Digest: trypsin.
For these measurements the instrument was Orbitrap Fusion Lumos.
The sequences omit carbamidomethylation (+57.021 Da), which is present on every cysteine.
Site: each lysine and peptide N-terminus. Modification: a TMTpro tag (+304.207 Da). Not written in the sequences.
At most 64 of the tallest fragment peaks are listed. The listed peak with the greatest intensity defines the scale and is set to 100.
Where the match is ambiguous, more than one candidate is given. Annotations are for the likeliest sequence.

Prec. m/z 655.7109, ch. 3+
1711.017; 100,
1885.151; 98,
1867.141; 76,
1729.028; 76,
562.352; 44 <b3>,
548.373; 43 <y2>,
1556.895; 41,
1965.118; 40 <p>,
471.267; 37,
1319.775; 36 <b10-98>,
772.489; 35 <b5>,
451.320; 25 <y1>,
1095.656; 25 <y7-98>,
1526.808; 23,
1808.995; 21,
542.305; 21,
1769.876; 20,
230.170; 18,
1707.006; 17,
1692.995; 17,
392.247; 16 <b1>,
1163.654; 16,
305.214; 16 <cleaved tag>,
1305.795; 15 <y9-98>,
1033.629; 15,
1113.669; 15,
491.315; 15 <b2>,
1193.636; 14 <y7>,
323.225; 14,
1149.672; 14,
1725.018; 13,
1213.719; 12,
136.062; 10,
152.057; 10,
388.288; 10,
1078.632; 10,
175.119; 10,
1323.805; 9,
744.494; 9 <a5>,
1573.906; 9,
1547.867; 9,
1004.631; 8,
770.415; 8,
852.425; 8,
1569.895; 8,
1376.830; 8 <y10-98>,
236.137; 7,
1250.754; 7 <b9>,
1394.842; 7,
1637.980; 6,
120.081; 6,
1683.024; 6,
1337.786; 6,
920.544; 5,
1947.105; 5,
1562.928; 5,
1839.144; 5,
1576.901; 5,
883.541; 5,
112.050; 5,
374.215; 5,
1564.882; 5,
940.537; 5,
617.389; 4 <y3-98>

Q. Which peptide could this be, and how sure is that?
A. SVAPLPPQRS[Phospho]PK, 99%